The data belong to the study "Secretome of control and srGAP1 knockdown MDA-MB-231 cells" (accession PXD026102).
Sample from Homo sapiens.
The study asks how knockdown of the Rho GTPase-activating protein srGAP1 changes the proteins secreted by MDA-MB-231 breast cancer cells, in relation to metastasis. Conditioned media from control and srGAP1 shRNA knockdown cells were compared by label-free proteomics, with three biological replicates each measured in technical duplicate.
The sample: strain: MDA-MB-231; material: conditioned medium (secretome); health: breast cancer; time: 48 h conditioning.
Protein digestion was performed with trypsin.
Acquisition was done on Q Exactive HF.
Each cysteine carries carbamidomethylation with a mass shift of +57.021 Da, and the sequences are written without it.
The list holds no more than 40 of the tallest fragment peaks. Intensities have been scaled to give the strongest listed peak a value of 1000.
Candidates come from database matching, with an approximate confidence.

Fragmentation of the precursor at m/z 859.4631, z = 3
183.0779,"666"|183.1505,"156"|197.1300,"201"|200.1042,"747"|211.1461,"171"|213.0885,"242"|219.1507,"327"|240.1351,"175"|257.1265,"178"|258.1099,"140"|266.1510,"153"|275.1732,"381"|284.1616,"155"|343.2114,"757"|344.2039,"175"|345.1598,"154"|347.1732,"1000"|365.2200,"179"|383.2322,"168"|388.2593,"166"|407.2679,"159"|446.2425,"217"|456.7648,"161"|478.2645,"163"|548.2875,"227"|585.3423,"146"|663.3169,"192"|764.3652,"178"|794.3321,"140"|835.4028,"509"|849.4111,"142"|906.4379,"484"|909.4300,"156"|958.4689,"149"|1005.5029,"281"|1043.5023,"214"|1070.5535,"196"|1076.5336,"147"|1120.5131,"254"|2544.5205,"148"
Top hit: no confident match